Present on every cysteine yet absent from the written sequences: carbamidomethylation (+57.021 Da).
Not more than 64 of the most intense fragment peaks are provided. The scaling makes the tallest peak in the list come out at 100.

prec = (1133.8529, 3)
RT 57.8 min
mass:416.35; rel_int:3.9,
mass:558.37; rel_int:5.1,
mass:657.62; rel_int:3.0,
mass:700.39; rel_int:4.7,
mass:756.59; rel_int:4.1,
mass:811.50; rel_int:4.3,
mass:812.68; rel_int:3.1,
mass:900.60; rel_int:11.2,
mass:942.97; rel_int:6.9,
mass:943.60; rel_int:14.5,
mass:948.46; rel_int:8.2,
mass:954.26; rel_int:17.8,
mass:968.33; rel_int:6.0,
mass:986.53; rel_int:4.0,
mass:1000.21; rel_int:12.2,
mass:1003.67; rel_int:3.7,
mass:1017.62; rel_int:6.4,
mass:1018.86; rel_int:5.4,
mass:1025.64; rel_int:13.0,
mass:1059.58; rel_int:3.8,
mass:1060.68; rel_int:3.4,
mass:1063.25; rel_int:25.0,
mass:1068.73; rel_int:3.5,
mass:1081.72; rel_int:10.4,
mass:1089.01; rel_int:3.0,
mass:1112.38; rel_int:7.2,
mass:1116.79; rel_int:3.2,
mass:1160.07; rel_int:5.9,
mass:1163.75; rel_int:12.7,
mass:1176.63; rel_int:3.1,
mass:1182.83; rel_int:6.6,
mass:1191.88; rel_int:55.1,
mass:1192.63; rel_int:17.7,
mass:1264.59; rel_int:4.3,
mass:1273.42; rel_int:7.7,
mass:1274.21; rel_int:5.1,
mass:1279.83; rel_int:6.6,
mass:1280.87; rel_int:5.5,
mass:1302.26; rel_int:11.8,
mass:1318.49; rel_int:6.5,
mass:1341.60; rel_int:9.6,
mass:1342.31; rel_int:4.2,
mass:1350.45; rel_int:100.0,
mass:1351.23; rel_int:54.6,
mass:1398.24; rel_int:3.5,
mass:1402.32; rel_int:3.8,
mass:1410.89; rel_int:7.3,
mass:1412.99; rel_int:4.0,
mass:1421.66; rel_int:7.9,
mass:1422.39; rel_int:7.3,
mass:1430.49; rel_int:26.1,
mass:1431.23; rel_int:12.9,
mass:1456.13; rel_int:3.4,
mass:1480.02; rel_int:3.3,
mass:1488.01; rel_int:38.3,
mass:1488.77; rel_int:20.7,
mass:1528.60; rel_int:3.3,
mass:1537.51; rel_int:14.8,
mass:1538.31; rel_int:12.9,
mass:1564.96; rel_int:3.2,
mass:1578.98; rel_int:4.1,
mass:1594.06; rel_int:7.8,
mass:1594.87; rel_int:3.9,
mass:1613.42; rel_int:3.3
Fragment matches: 948.46: y9 | 1176.63: y11 +LD | 756.59: y14++ +TPH | 942.97: y17++ +PM[Oxidation]E | 1000.21: y18++ +N[Deamidated] | 1081.72: y19++ +Y | 1163.75: y20++ +Y | 1191.88: y21++ +G | 1302.26: y23++ +GY | 1350.45: y24++ +P | 1430.49: y25++ +C | 954.26: y25+++ | 1488.01: y26++ +D | 1537.51: y27++ +V | 1025.64: y27+++ | 700.39: b6 | 1017.62: b9 +PGY | 1613.42: b29++ | 1341.60: y24-H2O++ | 1063.25: y28+++ or y10
ID: IVLVDCPGYGYYN[Deamidated]PM[Oxidation]ETPHLDAENAVASMR 80%
Neutral mass: 3398.537 Da

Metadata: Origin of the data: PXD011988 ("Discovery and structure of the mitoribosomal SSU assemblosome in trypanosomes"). The sample is from Trypanosoma brucei brucei TREU927. Digestion enzyme: trypsin. Tandem mass spectra were obtained on LTQ Orbitrap Elite. Low-resolution MS/MS; allow 0.5 m/z on fragment masses.